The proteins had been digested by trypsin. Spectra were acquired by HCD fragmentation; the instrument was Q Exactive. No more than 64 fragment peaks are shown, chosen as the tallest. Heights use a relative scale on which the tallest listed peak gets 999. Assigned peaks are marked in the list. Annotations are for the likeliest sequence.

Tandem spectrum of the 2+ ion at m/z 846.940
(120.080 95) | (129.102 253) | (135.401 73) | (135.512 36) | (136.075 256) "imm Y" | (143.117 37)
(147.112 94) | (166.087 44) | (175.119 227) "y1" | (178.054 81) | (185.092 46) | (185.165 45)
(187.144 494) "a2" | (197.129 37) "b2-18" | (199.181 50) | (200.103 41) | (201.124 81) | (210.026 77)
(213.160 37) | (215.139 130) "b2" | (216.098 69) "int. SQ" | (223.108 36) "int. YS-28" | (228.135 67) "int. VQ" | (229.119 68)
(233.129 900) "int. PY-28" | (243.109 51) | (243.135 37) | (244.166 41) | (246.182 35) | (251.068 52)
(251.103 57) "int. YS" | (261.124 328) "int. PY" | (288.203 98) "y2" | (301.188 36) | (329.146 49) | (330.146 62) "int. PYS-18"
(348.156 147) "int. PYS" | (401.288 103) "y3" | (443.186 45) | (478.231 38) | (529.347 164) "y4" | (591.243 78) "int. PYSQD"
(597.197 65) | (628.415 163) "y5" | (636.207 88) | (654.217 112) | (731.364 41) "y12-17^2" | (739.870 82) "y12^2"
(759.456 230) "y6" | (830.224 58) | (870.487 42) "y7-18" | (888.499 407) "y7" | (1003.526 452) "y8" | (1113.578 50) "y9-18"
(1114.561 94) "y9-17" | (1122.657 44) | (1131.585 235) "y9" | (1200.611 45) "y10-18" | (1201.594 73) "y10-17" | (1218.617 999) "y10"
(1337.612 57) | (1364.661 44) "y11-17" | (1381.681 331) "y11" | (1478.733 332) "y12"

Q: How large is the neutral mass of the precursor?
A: Mass (neutral) 1691.865 Da, computed as (m/z − 1.00728) × 2.

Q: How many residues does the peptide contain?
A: The peptide has 14 residues.

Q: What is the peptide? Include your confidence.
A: TLPYSQDEMVQIIR [firm]

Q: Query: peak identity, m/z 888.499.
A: That's y7 at m/z 888.499, in other words the last 7 residues (EMVQIIR), charge 1+.

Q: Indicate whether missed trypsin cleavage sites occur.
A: None were missed.